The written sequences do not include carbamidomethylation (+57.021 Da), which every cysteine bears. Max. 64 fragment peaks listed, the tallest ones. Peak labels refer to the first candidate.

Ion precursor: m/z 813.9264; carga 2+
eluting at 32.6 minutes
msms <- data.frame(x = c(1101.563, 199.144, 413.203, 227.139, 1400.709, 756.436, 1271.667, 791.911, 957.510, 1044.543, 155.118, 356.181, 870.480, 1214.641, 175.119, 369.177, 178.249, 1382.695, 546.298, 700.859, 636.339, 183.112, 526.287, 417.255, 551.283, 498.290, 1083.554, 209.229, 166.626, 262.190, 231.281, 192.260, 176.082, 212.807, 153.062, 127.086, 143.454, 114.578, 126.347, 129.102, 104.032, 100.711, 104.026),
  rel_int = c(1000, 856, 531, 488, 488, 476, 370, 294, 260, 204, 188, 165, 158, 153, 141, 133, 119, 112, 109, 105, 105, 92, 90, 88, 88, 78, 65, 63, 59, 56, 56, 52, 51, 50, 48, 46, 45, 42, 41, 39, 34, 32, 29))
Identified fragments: 175.12 [y1 +R], 417.26 [y3 +NK], 546.30 [y4 +E], 756.44 [y6 +PI], 870.48 [y7 +N], 957.51 [y8 +S], 1044.54 [y9 +S], 1101.56 [y10 +G], 551.28 [y10^2], 1214.64 [y11 +L], 1271.67 [y12 +G], 636.34 [y12^2], 1400.71 [y13 +E], 700.86 [y13^2], 227.14 [b2 +(+26)-TV], 356.18 [b3 +E], 413.20 [b4 +G], 526.29 [b5 +L], 1083.55 [y10-H2O], 1382.70 [y13-H2O], 199.14 [a2], 498.29 [a5]
Matches:
  (+26)-TVEGLGSSNPIENKR	80%

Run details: Organism of origin: Prevotella intermedia ATCC 25611 = DSM 20706. Conditions of this sample: strain: ATCC 25611. Peptides were produced with trypsin as the protease. Mass spectrometer: Orbitrap Fusion Lumos.